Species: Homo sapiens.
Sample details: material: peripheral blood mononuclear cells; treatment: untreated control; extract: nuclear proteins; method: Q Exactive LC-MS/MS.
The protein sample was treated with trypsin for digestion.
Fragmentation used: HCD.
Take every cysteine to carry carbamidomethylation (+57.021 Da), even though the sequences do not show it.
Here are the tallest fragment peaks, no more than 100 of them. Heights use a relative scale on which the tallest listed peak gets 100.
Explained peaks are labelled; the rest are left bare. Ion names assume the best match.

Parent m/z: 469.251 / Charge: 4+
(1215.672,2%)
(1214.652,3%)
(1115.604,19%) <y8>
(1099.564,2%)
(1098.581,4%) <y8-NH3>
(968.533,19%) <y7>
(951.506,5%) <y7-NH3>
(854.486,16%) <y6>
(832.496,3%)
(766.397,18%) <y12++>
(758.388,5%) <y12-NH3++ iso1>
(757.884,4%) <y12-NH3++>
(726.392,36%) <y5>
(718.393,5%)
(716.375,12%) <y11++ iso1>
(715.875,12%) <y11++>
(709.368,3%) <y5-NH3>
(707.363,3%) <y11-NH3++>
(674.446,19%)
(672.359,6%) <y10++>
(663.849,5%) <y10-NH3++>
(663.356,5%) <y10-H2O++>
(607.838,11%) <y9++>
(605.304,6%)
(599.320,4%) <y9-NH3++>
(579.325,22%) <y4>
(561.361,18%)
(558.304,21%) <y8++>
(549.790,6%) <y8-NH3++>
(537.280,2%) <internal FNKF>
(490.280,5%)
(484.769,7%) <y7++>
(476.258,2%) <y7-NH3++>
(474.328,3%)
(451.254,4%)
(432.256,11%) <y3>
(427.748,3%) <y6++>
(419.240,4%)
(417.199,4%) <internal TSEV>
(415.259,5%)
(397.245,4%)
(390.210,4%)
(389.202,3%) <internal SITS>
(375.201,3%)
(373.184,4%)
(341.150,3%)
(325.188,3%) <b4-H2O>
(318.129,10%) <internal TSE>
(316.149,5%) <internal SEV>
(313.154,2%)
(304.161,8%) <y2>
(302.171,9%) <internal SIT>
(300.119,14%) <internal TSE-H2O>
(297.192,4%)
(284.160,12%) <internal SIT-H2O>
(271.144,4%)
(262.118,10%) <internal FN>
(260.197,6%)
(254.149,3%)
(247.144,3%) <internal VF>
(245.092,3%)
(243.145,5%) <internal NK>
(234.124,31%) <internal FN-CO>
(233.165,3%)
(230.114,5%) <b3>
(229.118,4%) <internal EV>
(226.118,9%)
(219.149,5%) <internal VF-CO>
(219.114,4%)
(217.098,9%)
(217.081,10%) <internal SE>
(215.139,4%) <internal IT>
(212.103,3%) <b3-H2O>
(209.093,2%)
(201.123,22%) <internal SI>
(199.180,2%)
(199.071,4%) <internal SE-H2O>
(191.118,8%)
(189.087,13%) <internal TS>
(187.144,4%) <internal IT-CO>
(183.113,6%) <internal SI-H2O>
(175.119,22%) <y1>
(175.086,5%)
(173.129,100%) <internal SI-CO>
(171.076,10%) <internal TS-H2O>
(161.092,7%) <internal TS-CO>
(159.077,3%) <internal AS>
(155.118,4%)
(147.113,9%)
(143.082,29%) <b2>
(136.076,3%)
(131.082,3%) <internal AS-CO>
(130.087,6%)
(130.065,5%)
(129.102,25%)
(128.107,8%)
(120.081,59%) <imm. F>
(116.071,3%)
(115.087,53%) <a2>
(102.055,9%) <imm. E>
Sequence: AASITSEVFNKFFKER (confidence 99%)
Theoretical neutral mass: 1872.9734 Da
Matched intensity: 77%
Bond coverage: 14 of 15
Protein match: FACT complex subunit SPT16 (SUPT16H, Q9Y5B9)
Location: 186-201
Species: Homo sapiens
Precursor neutral mass: 1872.975 Da
Order not fixed by the main ion series: none